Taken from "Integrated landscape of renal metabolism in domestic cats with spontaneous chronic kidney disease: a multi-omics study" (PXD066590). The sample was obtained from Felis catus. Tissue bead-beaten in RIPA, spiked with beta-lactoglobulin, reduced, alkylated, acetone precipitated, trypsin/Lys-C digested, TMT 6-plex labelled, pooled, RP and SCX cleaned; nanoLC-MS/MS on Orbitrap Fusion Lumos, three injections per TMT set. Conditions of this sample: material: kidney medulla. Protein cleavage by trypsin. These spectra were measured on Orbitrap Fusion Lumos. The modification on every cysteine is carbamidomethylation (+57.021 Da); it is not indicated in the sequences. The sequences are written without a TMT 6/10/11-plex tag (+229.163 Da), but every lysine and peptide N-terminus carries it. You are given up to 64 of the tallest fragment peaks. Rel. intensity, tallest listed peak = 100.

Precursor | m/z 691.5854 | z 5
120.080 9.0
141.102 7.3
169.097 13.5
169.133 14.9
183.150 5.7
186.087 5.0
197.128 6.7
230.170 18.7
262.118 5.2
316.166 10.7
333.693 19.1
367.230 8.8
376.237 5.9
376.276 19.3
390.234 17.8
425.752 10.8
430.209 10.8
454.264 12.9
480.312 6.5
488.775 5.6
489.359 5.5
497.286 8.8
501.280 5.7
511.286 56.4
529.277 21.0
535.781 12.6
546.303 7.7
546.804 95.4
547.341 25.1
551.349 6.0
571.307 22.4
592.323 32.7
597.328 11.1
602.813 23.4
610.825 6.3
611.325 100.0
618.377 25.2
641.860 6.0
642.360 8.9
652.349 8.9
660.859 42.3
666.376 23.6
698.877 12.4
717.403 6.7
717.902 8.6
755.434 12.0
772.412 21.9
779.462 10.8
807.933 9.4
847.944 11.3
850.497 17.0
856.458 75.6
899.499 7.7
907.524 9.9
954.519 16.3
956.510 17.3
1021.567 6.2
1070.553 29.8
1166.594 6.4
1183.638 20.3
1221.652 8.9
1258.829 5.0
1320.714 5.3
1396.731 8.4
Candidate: HIADLAGNAEVILPVPAFNVINGGSHAGNK, probability 0.99
PTMs: only the fixed ones | Explained intensity: 93% | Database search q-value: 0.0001 | Protein's organism: Felis catus | Observed mass: 3452.891 Da
Ion assignments:
m/z 120.08: imm F
m/z 141.10: int. PA-CO
m/z 169.10: int. PA
m/z 169.13: int. PV-CO
m/z 186.09: int. NA
m/z 197.13: int. PV
m/z 230.17: whole tag
m/z 262.12: int. FN
m/z 316.17: int. PAF
m/z 333.69: b4^2+
m/z 367.23: b1
m/z 376.28: y1
m/z 390.23: b5^2+
m/z 425.75: b6^2+
m/z 430.21: int. PAFN
m/z 454.26: b7^2+
m/z 480.31: b2
m/z 511.29: b8^2+
m/z 529.28: int. PAFNV
m/z 535.78: y9^2+
m/z 546.80: b9^2+
m/z 547.34: y3
m/z 551.35: b3
m/z 571.31: y15^3+
m/z 592.32: y10^2+
m/z 602.81: b10-NH3^2+
m/z 611.33: b10^2+
m/z 618.38: y4
m/z 641.86: y11^2+
m/z 642.36: int. PAFNVI
m/z 652.35: b11-NH3^2+
m/z 660.86: b11^2+
m/z 666.38: b4
m/z 698.88: y12^2+
m/z 717.40: b12^2+
m/z 717.90: b12^2+ isotope
m/z 755.43: y5
m/z 772.41: y13^2+
m/z 779.46: b5
m/z 807.93: y14^2+
m/z 847.94: y15-NH3^2+
m/z 850.50: b6
m/z 856.46: y15^2+
m/z 899.50: y7
m/z 907.52: b7
m/z 954.52: y17^2+
m/z 956.51: y8
m/z 1021.57: b8
m/z 1070.55: y9
m/z 1183.64: y10
m/z 1221.65: b10
m/z 1320.71: b11